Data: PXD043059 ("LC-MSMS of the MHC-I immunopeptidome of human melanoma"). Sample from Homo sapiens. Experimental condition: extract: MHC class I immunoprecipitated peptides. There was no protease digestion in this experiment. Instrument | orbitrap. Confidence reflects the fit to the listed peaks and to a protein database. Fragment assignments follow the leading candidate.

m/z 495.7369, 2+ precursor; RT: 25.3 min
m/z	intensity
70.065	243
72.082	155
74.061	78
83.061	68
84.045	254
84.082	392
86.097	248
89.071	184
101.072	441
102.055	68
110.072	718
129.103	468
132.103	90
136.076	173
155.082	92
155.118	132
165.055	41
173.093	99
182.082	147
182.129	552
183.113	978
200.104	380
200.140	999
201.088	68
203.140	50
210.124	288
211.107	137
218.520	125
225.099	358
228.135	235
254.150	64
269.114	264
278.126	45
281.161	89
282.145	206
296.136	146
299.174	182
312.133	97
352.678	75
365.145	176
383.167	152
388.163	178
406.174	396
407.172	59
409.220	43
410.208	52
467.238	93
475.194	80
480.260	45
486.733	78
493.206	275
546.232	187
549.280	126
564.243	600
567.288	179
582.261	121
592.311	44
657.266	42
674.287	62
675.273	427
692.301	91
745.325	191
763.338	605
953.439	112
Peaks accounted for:
m/z 182.082: y1 +Y
m/z 269.114: y2 +S
m/z 406.174: y3 +H
m/z 493.206: y4 +S
m/z 564.243: y5 +A
m/z 692.301: y6 +Q
m/z 763.338: y7 +A
m/z 228.135: b2 +QV
m/z 299.174: b3 +A
m/z 388.163: y3-H2O
m/z 475.194: y4-H2O
m/z 546.232: y5-H2O
m/z 674.287: y6-H2O
m/z 675.273: y6-NH3
m/z 745.325: y7-H2O
m/z 210.124: b2-H2O
m/z 211.107: b2-NH3
m/z 281.161: b3-H2O
m/z 282.145: b3-NH3
m/z 409.220: b4-H2O
m/z 410.208: b4-NH3
m/z 480.260: b5-H2O
m/z 567.288: b6-H2O
m/z 352.678: b7-H2O²⁺
m/z 101.072: a1
m/z 200.140: a2
m/z 486.733: parent-H2O²⁺
m/z 200.104: internal-AQ
m/z 225.099: internal-SH
m/z 278.126: internal-ASH-H2O
m/z 296.136: internal-ASH
m/z 312.133: internal-SHS
m/z 383.167: internal-ASHS
m/z 72.082: imm. V
m/z 84.045: imm. Q-NH3
m/z 110.072: imm. H
m/z 136.076: imm. Y
Possible peptides:
1. QVAQASHSY, high
Share of listed intensity explained: 65%; Protein match: Protein SCO2 homolog, mitochondrial (SCO2, O43819); Protein's organism: Homo sapiens; Precursor neutral mass: 989.459 Da